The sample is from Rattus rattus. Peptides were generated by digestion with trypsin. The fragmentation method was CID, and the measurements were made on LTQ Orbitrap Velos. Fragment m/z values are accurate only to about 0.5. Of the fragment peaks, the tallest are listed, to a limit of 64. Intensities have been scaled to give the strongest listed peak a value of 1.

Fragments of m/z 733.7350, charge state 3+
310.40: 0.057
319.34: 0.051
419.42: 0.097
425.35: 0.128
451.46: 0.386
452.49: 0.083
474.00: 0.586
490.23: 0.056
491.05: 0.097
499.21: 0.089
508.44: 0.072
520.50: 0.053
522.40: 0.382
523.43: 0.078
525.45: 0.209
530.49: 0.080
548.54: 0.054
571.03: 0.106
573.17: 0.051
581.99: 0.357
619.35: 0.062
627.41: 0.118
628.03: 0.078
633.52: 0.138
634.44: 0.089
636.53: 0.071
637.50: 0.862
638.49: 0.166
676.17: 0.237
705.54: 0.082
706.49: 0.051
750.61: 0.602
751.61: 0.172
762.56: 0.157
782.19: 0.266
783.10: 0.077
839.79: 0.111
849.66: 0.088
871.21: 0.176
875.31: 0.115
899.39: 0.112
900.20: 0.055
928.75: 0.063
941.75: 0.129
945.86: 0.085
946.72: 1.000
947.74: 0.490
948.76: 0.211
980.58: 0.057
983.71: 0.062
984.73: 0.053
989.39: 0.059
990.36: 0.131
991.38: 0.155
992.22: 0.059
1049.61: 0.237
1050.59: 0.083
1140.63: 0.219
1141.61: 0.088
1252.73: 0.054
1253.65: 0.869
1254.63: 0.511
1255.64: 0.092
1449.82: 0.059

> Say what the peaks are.
ion	m/z
y(1) +K[+304.2054]	451.46
y(2) +A	522.40
y(3) +D	637.50
y(3)^2	319.34
y(4) +I	750.61
y(5) +V	849.66
y(5)^2	425.35
y(6) +P	946.72
y(6)^2	474.00
y(7)^2 +L	530.49
b(1) +[+304.2054]-N	419.42
b(2) +T	520.50
b(3) +L	633.52
b(4) +E	762.56
b(5) +W[+31.9898]	980.58
b(5)^2	491.05
b(6) +C[+57.0215]	1140.63
b(6)^2	571.03
b(7) +L	1253.65
b(7)^2	627.41
b(8)^2 +P	676.17
b(9) +V	1449.82
b(10)^2 +I	782.19
b(11)^2 +D	839.79
b(12)^2 +A	875.31
y(6)-H2O	928.75
y(1)+i	452.49
y(2)+i	523.43
y(3)+i	638.49
y(4)+i	751.61
y(6)+i	947.74
b(6)+i	1141.61
b(7)+i	1254.63

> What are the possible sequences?
[+304.2054]-NTLEW[+31.9898]C[+57.0215]LPVIDAK[+304.2054] (90%)

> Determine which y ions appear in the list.
y1, y2, y3, y4, y5, y6 and y7.

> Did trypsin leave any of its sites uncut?
No, none.

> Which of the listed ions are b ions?
b1, b2, b3, b4, b5, b6, b7, b8, b9, b10, b11 and b12.